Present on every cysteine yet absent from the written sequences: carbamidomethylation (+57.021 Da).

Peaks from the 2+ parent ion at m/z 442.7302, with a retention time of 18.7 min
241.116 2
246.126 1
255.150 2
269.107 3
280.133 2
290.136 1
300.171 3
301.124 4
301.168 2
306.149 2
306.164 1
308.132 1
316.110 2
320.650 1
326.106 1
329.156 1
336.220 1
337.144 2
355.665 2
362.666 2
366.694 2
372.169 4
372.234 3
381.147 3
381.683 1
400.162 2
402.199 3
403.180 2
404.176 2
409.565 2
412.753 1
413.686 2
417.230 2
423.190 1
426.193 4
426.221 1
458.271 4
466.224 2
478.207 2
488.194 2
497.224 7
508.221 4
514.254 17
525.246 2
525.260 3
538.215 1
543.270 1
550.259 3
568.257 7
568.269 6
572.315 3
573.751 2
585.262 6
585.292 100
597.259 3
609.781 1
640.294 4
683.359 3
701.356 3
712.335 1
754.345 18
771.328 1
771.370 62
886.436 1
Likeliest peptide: IWAAHMR (very strong)
Error: -3.2 ppm
Matched intensity: 65%
Backbone bonds with an ion: 3 of 6
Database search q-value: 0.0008
Protein's organism: Caulobacter vibrioides
Stretches of unproven order: A4-R7
Annotated peaks:
514.254 y4
585.292 y5
771.370 y6
300.171 b2
426.193 y3-NH3
497.224 y4-NH3
568.269 y5-NH3
754.345 y6-NH3
269.107 HM internal

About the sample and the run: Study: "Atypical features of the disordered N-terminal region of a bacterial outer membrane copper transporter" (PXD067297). The analysed material came from Caulobacter vibrioides NA1000. The sample: strain: NA1000; medium: PYE. The protease used was trypsin. Which instrument? timsTOF Pro.